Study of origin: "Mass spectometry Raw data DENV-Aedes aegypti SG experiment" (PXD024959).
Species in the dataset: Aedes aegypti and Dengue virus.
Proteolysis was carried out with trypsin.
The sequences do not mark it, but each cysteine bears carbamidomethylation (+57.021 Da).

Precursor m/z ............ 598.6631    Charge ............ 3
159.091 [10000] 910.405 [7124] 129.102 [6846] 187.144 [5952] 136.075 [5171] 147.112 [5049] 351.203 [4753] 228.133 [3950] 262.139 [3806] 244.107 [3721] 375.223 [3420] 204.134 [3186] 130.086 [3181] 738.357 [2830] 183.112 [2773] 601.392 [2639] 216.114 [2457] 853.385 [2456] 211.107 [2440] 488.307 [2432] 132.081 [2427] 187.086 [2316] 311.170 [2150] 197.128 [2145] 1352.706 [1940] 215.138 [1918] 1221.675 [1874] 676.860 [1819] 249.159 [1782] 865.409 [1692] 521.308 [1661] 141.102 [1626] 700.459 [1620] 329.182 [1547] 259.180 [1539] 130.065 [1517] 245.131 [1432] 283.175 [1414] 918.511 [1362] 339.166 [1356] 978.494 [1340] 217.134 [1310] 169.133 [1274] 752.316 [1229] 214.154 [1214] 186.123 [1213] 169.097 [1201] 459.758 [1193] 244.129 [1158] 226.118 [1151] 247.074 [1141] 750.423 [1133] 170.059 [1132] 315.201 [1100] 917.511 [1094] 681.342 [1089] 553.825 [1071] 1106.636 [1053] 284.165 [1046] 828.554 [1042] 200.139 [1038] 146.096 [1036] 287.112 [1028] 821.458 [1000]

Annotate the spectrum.
y1 = 147.11, y2 = 262.14, y3 = 375.22, y4 = 488.31, y5 = 601.39, y6 = 700.46, y7 = 828.55, y9 = 1106.64, y9++ = 553.83, y10 = 1221.68, y11 = 1352.71, y11++ = 676.86, b2 = 228.13, b3 = 329.18, y1-H2O = 129.10, y1-NH3 = 130.09, y2-H2O = 244.13, b2-NH3 = 211.11, b3-H2O = 311.17, a2 = 200.14, Imm-Y = 136.08

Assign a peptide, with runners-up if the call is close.
LNTIMDYDKVIILDK (confident)

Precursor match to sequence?
Theory gives m/z 598.6621; the error is then +1.7 ppm.